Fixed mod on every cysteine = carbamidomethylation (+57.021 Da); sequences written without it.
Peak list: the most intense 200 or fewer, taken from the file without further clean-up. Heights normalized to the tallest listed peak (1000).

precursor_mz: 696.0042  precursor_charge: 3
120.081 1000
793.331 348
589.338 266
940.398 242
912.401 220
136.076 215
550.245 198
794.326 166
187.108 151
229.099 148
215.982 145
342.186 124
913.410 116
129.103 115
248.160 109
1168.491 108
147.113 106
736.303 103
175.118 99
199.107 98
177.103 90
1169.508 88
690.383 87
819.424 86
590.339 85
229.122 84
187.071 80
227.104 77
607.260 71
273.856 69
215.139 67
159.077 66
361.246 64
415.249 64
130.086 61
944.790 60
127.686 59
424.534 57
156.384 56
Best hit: RFMDGEGFLDVETPMLTK
Estimated confidence: confident, 99%
Matched intensity: 73% | Bonds covered: 12 of 17 | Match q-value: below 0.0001 | From protein: Aspartate--tRNA ligase (aspS, B4ETP3) | Location: 150-167
Identified fragments:
m/z 120.08: Imm-F
m/z 129.10: y1-H2O
m/z 130.09: y1-NH3
m/z 147.11: y1
m/z 159.08: GE-CO internal
m/z 187.07: GE internal
m/z 199.11: TP internal
m/z 215.14: LT internal
m/z 229.10: PM internal
m/z 248.16: y2
m/z 342.19: PML internal
m/z 361.25: y3
m/z 550.25: b4
m/z 589.34: y5
m/z 590.34: y5+i
m/z 607.26: b5
m/z 690.38: y6
m/z 736.30: b6
m/z 793.33: b7
m/z 819.42: y7
m/z 912.40: a8
m/z 913.41: a8+i
m/z 940.40: b8
m/z 1168.49: b10

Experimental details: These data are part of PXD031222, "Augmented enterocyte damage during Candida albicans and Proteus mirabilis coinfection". The study covers Candida albicans and Proteus mirabilis HI4320. Experimental condition: strain: HI4320; medium: KBM cell culture medium; treatment: none (unconditioned medium); time: 5 h. Cleaved with trypsin. Note that the instrument was Q Exactive HF.